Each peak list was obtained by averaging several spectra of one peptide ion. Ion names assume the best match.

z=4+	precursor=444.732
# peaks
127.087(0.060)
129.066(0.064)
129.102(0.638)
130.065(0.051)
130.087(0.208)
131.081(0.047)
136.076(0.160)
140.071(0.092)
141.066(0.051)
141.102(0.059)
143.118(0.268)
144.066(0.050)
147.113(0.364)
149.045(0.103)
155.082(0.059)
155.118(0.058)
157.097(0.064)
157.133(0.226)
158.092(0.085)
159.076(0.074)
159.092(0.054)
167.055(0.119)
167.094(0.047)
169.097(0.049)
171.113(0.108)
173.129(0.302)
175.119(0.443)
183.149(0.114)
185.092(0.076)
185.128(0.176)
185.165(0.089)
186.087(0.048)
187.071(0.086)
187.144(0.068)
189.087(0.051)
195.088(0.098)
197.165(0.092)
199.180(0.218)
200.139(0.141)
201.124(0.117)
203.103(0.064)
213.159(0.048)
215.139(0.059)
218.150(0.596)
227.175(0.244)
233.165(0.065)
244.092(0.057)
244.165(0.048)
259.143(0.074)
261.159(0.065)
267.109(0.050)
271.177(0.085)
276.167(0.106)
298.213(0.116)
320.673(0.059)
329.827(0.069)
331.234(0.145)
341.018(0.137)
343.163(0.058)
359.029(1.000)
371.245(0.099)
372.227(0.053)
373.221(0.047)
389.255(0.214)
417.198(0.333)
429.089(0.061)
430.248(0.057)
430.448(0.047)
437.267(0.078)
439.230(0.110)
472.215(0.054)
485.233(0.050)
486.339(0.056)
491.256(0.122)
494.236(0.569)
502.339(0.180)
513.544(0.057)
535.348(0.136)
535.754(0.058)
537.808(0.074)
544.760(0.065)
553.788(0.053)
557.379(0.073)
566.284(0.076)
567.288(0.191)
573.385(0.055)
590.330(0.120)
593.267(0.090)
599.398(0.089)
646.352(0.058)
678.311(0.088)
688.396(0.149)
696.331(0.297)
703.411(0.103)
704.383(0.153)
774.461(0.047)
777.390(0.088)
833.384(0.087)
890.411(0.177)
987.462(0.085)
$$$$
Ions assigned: 175.119 (y1), 439.230 (y3), 567.288 (y4), 696.331 (y5), 833.384 (y6), 417.198 (y6²⁺), 890.411 (y7), 987.462 (y8), 494.236 (y8²⁺), 329.827 (y8³⁺), 544.760 (y9²⁺), 276.167 (b2), 389.255 (b3), 502.339 (b4), 688.396 (b6), 158.092 (y1-NH3), 485.233 (y8-H2O²⁺), 535.754 (y9-H2O²⁺), 593.267 (y10-H2O²⁺), 259.143 (b2-NH3), 371.245 (b3-H2O), 372.227 (b3-NH3), 298.213 (int. IIA), 136.076 (imm Y)
Ranked matches: {"KFIIADTPGHEQYTR": "almost certain"}
Mods: none
Explained intensity: 30%
Backbone bonds with an ion: 11 of 14
Protein match: Sulfate adenylyltransferase subunit 1 (cysN, P23845)
Taxon: Escherichia coli
Order taken from the database: K1-F2, A5-D6, Y13-T14

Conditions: Species: Escherichia coli. The fragments were produced by HCD.